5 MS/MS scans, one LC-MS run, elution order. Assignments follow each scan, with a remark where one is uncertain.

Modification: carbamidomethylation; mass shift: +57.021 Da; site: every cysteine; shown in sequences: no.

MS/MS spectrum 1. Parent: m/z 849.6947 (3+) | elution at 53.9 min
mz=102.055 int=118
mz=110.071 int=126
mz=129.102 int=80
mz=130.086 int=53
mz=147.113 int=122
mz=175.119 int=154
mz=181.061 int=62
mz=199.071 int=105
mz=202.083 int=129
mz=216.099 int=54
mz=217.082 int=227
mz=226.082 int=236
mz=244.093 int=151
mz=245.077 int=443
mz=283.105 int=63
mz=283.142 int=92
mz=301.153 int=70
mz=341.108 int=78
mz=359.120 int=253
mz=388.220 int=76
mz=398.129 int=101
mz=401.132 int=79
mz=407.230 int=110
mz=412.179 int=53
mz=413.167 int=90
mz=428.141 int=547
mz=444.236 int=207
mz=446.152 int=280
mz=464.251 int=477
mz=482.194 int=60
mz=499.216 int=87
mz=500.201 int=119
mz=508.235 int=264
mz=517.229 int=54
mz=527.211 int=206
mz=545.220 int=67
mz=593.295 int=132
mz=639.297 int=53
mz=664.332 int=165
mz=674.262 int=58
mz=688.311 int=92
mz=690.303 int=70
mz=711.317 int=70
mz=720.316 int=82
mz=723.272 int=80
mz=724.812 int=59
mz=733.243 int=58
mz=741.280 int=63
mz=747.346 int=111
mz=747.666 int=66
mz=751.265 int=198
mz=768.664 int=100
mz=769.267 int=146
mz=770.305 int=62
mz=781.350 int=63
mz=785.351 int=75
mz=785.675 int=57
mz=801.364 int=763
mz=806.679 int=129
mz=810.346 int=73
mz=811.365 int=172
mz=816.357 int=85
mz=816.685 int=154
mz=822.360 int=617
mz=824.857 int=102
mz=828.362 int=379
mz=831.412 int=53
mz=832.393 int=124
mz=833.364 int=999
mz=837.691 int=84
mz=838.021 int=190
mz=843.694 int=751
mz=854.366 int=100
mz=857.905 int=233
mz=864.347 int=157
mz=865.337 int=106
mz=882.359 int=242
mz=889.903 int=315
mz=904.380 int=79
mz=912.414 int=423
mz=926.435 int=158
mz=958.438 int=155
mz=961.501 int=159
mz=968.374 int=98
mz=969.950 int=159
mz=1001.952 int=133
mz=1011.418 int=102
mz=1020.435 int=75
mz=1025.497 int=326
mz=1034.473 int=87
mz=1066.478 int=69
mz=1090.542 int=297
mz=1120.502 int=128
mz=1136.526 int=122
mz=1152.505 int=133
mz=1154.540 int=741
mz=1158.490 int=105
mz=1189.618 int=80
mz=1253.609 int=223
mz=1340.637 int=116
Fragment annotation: 102.055 (a(1)) | 110.071 (imm H) | 175.119 (y(1)) | 216.099 (a(2)) | 226.082 (b(2)-18) | 244.093 (b(2)) | 283.105 (b(3)-18) | 398.129 (b(4)-18) | 444.236 (y(3)-64) | 508.235 (y(3)) | 688.311 (y(5)-64) | 690.303 (b(12)(2+)) | 711.317 (y(11)-18(2+)) | 720.316 (y(11)(2+)) | 724.812 (b(13)-18(2+)) | 741.280 (a(7)) | 751.265 (b(7)-18) | 768.664 (y(19)(3+)) | 769.267 (b(7)) | 781.350 (b(14)-18(2+)) | 801.364 (y(13)-64(2+)) | 806.679 (y(20)(3+)) | 824.857 (b(15)-18(2+)) | 828.362 (precursor-64(3+)) | 833.364 (y(13)(2+)) | 843.694 (precursor-18(3+)) | 854.366 (a(8)) | 857.905 (y(14)-64(2+)) | 864.347 (b(8)-18) | 865.337 (b(8)-17) | 882.359 (b(8)) | 889.903 (y(14)(2+)) | 904.380 (y(7)-64) | 926.435 (y(15)-64(2+)) | 958.438 (y(15)(2+)) | 968.374 (y(7)) | 969.950 (y(16)-64(2+)) | 1001.952 (y(16)(2+)) | 1011.418 (b(18)-18(2+)) | 1020.435 (b(18)(2+)) | 1034.473 (y(17)-64(2+)) | 1066.478 (y(17)(2+)) | 1120.502 (y(19)-64(2+)) | 1152.505 (y(19)(2+))
Possible peptides:
1) ENGDESHLPERDSLSEEDWM[Oxidation]R | high
Precursor mass error: +0.3 ppm; Source protein: Secretogranin-2 (SCG2, P13521)
Likely also present: DENSVELTM[Oxidation]AEGPYK, charge 2, m/z 849.88; its peaks: 147.113 (y(1)) | 245.077 (b(2)) | 359.120 (b(3)) | 407.230 (y(3)) | 446.152 (b(4)) | 464.251 (y(4)) | 545.220 (b(5)) | 593.295 (y(5)) | 664.332 (y(6)) | 674.262 (b(6)) | 811.365 (y(7)) | 912.414 (y(8)) | 1025.497 (y(9)) | 1154.540 (y(10)) | 1253.609 (y(11)) | 1340.637 (y(12))

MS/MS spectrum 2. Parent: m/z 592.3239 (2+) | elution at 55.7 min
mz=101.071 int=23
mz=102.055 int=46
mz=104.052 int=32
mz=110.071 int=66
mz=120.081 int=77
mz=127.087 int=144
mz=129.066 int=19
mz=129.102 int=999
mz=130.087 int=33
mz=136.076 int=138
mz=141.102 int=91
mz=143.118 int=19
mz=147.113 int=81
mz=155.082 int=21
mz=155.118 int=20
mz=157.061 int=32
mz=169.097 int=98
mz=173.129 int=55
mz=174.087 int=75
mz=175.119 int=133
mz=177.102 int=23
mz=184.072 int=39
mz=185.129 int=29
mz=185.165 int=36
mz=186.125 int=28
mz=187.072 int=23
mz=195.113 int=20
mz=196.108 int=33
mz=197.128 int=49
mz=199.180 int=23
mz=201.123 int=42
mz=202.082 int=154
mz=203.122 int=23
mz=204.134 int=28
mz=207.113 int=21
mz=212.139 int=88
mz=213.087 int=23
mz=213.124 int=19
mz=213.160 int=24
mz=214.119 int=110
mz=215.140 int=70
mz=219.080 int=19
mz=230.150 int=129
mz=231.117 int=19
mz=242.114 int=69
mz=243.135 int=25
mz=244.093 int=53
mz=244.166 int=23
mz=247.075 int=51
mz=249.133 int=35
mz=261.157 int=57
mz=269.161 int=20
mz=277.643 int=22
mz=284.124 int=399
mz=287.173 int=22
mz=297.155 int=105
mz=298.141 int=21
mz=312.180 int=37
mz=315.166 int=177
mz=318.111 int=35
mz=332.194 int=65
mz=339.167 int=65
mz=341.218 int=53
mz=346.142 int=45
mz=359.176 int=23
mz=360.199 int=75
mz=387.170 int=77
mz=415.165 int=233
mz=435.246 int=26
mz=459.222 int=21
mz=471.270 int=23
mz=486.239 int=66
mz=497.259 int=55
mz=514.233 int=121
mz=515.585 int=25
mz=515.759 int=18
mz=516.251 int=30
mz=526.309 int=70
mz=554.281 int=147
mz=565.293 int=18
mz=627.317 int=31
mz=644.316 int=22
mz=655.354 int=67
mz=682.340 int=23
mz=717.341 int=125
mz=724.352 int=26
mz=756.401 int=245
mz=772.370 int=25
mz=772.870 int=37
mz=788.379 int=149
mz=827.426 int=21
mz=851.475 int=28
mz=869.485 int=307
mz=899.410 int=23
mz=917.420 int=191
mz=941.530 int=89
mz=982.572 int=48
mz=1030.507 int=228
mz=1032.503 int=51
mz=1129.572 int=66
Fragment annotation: 102.055 (imm E) | 110.071 (imm H) | 174.087 (a(2)) | 175.119 (y(1)) | 184.072 (b(2)-18) | 202.082 (b(2)) | 287.173 (a(3)) | 297.155 (b(3)-18) | 298.141 (b(3)-17) | 312.180 (y(2)) | 315.166 (b(3)) | 435.246 (y(7)(2+)) | 526.309 (y(4)) | 655.354 (y(5)) | 756.401 (y(6)) | 851.475 (y(7)-18) | 869.485 (y(7)) | 982.572 (y(8))
Possible peptides:
1) NSILTETLHR | high
Precursor mass error: -2.1 ppm; Source protein: Cystic fibrosis transmembrane conductance regulator (CFTR, P13569)
Likely also present: TKPADMVIEAYGHGQR, charge 3, m/z 591.63; its peaks: 230.150 (b(2)) | 360.199 (y(3)) | 497.259 (y(4)) | 554.281 (y(5)) | 717.341 (y(6)) | 788.379 (y(7)) | 917.420 (y(8)) | 1030.507 (y(9)) | 1129.572 (y(10))

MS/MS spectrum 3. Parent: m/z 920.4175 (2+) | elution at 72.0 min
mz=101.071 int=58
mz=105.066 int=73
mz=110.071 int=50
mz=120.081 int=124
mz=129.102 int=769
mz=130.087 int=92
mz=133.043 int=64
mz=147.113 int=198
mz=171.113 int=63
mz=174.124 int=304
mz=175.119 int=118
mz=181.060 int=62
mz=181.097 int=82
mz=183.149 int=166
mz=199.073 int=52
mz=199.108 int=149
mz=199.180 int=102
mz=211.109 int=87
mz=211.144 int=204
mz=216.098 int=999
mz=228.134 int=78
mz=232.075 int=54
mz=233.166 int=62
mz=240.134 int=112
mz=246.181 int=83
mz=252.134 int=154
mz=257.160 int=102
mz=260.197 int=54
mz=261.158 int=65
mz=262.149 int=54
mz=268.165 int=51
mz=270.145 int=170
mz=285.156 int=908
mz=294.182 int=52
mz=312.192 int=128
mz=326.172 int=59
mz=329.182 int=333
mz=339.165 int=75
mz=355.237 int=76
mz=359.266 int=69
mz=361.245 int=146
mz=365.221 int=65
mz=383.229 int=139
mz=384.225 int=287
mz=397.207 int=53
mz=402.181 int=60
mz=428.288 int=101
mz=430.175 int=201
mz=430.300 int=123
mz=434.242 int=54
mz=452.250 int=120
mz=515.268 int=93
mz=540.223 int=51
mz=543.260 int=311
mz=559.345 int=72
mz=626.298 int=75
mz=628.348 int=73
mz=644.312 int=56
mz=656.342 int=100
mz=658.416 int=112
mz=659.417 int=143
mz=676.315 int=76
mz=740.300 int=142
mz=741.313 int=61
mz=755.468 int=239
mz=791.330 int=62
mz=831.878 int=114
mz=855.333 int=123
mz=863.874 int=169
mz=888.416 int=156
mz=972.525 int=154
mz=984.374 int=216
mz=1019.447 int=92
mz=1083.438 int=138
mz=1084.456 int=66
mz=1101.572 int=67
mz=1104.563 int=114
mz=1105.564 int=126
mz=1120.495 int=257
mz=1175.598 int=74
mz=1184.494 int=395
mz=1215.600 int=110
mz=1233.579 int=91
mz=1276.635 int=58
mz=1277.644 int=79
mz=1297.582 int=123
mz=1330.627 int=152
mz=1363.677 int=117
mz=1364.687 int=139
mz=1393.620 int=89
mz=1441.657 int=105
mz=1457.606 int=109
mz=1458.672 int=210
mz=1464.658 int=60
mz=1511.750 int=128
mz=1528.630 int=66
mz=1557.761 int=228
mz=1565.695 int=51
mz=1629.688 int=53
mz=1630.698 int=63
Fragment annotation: 133.043 (imm C(cam)) | 175.119 (y(1)) | 183.149 (a(2)) | 211.144 (b(2)) | 252.134 (internal-PTA-18) | 262.149 (y(2)) | 270.145 (internal-PTA) | 294.182 (b(3)-18) | 312.192 (b(3)) | 365.221 (b(4)-18) | 383.229 (b(4)) | 430.175 (internal-PTAC) | 540.223 (y(4)) | 543.260 (b(5)) | 628.348 (a(6)) | 656.342 (b(6)) | 740.300 (y(6)) | 791.330 (y(7)-64) | 831.878 (y(15)-64(2+)) | 855.333 (y(7)) | 863.874 (y(15)(2+)) | 888.416 (precursor-64(2+)) | 984.374 (y(8)) | 1019.447 (y(9)-64) | 1083.438 (y(9)) | 1120.495 (y(10)-64) | 1184.494 (y(10)) | 1233.579 (y(11)-64) | 1297.582 (y(11)) | 1457.606 (y(12)) | 1528.630 (y(13)) | 1565.695 (y(14)-64) | 1629.688 (y(14)) | 1630.698 (y(14) 13C)
Possible peptides:
1) IPTACITVEDAEMM[Oxidation]SR | low
2) IPTACITVEDAEM[Oxidation]MSR | low

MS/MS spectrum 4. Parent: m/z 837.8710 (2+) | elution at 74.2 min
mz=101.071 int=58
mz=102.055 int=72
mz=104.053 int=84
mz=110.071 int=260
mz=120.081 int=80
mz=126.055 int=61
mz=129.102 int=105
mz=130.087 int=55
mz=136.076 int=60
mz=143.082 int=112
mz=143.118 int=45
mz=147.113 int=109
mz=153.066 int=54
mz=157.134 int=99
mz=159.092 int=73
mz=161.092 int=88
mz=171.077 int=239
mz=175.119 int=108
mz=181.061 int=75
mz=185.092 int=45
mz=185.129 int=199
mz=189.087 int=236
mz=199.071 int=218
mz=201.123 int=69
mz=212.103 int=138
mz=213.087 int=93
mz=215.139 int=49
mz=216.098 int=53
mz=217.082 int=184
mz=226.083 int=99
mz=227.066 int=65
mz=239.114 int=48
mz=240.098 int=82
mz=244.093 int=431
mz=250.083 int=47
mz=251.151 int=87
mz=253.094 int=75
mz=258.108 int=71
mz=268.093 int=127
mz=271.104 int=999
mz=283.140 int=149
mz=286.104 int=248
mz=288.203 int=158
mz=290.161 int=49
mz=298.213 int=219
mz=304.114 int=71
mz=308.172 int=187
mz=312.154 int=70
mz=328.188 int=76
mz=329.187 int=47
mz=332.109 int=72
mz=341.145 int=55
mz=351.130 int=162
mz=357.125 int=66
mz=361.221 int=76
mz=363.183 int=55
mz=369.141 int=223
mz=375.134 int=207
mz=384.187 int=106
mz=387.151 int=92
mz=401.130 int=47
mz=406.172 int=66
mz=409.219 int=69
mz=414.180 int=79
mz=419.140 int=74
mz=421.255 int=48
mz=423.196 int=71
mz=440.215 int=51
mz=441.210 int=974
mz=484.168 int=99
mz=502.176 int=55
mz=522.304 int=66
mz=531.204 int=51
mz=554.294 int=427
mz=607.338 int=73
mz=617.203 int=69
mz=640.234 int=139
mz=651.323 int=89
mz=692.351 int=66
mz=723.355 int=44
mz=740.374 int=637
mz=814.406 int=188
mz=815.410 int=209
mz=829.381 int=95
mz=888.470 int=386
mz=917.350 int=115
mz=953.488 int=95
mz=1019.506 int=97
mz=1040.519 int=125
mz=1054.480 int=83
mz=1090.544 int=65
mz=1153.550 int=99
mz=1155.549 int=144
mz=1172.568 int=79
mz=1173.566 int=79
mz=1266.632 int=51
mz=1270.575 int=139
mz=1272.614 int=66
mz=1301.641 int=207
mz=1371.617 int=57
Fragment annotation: 101.071 (imm Q) | 102.055 (imm E) | 104.053 (imm M) | 129.102 (y(1)-18) | 130.087 (y(1)-17) | 147.113 (y(1)) | 199.071 (a(2)) | 227.066 (b(2)) | 363.183 (y(3)) | 651.323 (y(12)(2+)) | 692.351 (y(6)) | 888.470 (y(8)) | 1019.506 (y(9)) | 1090.544 (y(10)) | 1301.641 (y(12))
Possible peptides:
1) [Gln->pyro-Glu]-QDM[Oxidation]PNAMPVSELTDK | fairly high
Precursor mass error: -0.1 ppm; Source protein: ADP-ribosylation factor 5 (ARF5, P84085)

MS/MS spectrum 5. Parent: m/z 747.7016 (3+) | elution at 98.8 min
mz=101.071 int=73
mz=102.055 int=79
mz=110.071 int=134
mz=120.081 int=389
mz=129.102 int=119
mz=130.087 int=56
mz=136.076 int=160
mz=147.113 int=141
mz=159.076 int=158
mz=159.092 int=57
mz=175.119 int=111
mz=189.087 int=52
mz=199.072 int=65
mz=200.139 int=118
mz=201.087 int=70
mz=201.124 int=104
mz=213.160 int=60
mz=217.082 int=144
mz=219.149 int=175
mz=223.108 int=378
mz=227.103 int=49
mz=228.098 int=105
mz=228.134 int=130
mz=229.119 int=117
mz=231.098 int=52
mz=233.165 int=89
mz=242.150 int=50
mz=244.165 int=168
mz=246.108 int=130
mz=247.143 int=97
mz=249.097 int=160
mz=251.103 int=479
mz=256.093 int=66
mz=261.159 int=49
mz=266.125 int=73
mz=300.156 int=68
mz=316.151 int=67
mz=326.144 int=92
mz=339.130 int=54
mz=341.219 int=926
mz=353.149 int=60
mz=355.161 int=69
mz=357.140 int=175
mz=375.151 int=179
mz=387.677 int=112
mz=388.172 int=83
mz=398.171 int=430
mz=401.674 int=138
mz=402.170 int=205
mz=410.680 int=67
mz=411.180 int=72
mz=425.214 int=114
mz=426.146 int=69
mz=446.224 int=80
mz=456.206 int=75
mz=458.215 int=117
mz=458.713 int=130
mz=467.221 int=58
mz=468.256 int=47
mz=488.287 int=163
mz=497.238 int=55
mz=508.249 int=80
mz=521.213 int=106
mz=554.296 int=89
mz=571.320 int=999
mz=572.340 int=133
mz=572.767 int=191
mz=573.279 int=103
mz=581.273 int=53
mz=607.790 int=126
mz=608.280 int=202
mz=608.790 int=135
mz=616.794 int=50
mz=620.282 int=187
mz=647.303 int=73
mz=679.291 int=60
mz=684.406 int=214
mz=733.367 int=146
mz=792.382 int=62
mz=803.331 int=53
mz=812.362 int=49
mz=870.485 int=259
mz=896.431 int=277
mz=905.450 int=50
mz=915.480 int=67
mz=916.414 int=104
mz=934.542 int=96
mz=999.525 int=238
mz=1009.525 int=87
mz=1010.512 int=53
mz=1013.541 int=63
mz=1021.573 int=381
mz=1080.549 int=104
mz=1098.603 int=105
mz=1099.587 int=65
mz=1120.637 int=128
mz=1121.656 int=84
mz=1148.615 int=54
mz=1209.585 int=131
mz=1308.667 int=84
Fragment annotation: 101.071 (a(1)) | 102.055 (imm E) | 110.071 (imm H) | 136.076 (imm Y) | 175.119 (y(1)) | 249.097 (b(2)-17) | 266.125 (b(2)) | 300.156 (internal-VEA) | 401.674 (b(7)-18(2+)) | 402.170 (b(7)-17(2+)) | 410.680 (b(7)(2+)) | 411.180 (internal-HLC) | 458.215 (b(8)-18(2+)) | 458.713 (b(8)-17(2+)) | 467.221 (b(8)(2+)) | 508.249 (b(9)-17(2+)) | 521.213 (y(4)) | 572.767 (b(10)-17(2+)) | 581.273 (b(10)(2+)) | 607.790 (b(11)-18(2+)) | 608.280 (b(11)-17(2+)) | 616.794 (b(11)(2+)) | 620.282 (y(5)) | 733.367 (y(6)) | 803.331 (b(7)-17) | 896.431 (y(7)) | 916.414 (b(8)-17) | 1009.525 (y(8)) | 1080.549 (y(9)) | 1209.585 (y(10)) | 1308.667 (y(11))
Possible peptides:
1) QHLCGSHLVEALYLVCGER | high
Precursor mass error: -0.0 ppm

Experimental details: Organisms in this study: Homo sapiens and Mus musculus. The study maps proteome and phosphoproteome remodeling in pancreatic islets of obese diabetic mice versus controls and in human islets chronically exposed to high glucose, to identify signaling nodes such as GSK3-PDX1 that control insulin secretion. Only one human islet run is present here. Experimental condition: material: pancreatic islets. The proteins were cleaved with trypsin. Instrument: Q Exactive; fragmentation: HCD.